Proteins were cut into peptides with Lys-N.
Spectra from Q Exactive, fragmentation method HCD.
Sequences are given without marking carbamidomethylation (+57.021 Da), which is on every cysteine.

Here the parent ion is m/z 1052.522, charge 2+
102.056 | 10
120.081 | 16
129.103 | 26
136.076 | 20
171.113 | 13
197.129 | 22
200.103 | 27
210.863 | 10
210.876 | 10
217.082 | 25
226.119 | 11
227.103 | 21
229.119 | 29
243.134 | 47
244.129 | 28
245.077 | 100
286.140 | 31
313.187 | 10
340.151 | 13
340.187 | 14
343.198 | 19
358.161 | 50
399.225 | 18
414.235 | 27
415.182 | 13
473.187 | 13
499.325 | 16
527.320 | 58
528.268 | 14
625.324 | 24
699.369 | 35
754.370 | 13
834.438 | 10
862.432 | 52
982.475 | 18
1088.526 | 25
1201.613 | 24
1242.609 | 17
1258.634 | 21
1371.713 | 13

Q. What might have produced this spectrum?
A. KDVAIGDYPELGLDELDEI
Reliability: 99%

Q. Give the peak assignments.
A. 102.06 (immonium E) | 136.08 (immonium Y) | 171.11 (int VA) | 217.08 (int DE-CO) | 226.12 (b2-H2O) | 227.10 (b2-NH3) | 229.12 (int LD) | 243.13 (y2-H2O) | 244.13 (b2) | 245.08 (int DE) | 286.14 (int DVA) | 340.19 (int PEL) | 343.20 (b3) | 358.16 (y3-H2O) | 399.23 (int DVAI) | 414.24 (b4) | 415.18 (int GLDE) | 473.19 (int DELD) | 499.33 (a5) | 527.32 (b5) | 625.32 (int PELGLD) | 699.37 (b7) | 834.44 (a8) | 862.43 (b8) | 1088.53 (b10) | 1201.61 (b11) | 1242.61 (y11) | 1258.63 (b12) | 1371.71 (b13)

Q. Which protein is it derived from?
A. CAP-Gly domain-containing protein (BOX15_Mlig002062g5, A0A267G8G6), residues 232 to 250; it is shared, with other genes numbering 2.

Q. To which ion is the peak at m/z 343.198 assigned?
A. You are looking at b3 at m/z 343.198, which corresponds to the first 3 residues (KDV), charge 1+.

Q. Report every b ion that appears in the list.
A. b2, b3, b4, b5, b7, b8, b10, b11, b12 and b13.